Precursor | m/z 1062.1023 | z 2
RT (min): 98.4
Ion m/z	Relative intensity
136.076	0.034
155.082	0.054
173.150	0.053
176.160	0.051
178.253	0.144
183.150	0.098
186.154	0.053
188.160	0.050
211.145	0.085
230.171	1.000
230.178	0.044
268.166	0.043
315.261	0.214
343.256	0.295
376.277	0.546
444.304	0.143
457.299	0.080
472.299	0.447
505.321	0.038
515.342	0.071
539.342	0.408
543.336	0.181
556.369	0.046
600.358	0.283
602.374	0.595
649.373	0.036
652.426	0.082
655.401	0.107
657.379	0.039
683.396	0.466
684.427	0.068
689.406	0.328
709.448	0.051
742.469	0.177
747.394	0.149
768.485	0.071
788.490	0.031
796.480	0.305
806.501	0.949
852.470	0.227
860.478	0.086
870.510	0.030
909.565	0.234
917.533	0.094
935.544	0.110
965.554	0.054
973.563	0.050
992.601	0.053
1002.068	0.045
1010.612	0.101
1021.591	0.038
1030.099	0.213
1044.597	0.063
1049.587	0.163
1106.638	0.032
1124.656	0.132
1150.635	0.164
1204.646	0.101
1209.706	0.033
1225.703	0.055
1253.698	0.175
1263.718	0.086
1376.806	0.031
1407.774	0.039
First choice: (+229.16)-LEAGM(+15.99)ILTNEPGIYK(+229.16)
P(correct): 99%
Chemical formula: C90[13C]8H161N19[15N]2O28S
Calculated monoisotopic mass: 2122.1750 Da
Bonds covered: 14 of 14
Taxon: Desulfitobacterium hafniense
Order taken from the database: none
Explained peaks: {"376.277": "y1", "539.342": "y2", "652.426": "y3", "709.448": "y4", "806.501": "y5", "935.544": "y6", "1049.587": "y7", "1150.635": "y8", "1263.718": "y9", "1376.806": "y10", "343.256": "b1", "472.299": "b2", "543.336": "b3", "600.358": "b4", "747.394": "b5", "860.478": "b6", "973.563": "b7", "917.533": "y6-H2O", "683.396": "b5-CH4SO", "796.480": "b6-CH4SO", "909.565": "b7-CH4SO", "1010.612": "b8-CH4SO", "1124.656": "b9-CH4SO", "1253.698": "b10-CH4SO", "1407.774": "b12-CH4SO", "315.261": "a1", "444.304": "a2", "515.342": "a3", "1030.099": "parent-CH4SO^2+", "155.082": "int. PG", "268.166": "int. PGI", "136.076": "immonium Y", "230.171": "cleaved tag"}

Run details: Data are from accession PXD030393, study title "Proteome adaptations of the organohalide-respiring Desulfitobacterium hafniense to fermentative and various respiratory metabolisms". Taxonomy: Desulfitobacterium hafniense DCB-2. Experimental condition: strain: DCB-2; material: cells; extract: OFF-Gel peptide fraction; fraction: 02. Digest: trypsin. Precursors were fragmented using HCD; instrument: Orbitrap Fusion Lumos.